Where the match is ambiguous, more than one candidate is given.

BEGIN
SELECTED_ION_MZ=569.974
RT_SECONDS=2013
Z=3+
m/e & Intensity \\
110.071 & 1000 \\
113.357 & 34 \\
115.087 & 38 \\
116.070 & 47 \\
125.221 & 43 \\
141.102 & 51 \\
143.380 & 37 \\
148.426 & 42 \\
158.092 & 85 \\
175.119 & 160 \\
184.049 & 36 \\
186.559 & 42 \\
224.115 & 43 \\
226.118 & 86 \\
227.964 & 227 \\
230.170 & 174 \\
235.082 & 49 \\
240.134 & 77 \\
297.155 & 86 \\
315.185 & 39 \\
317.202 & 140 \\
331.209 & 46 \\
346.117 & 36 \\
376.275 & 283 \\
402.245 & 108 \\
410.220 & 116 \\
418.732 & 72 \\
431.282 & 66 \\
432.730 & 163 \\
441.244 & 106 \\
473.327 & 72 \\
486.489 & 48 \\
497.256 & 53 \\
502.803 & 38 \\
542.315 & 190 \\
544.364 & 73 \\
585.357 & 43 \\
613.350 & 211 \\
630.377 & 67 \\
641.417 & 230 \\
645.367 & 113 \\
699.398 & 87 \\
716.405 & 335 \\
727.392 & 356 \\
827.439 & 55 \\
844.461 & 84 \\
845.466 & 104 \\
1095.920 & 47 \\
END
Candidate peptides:
1. (+229.16)-SPQANHQAGSVAGVR: very high, 99%
Modifications: a TMT 6/10/11-plex tag on the N-terminus
Share of listed intensity explained: 61%
Bonds covered: 10 of 14
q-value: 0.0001
Protein's organism: Drosophila melanogaster
Measured neutral mass: 1706.900 Da
Identified fragments:
immonium H 110.071
y1-NH3 158.092
y1 175.119
internal PQ 226.118
whole tag 230.170
internal PQA 297.155
b1 317.202
y3 331.209
y4 402.245
b6^2 432.730
b3 542.315
a4 585.357
b4 613.350
y7 645.367
a5 699.398
y8 716.405
b5 727.392
y9-NH3 827.439
y9 844.461

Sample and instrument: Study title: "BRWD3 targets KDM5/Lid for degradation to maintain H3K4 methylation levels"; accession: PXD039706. This sample is of Drosophila melanogaster origin. Peptides were generated by digestion with trypsin. Spectra were acquired by HCD fragmentation; the instrument was Orbitrap Fusion.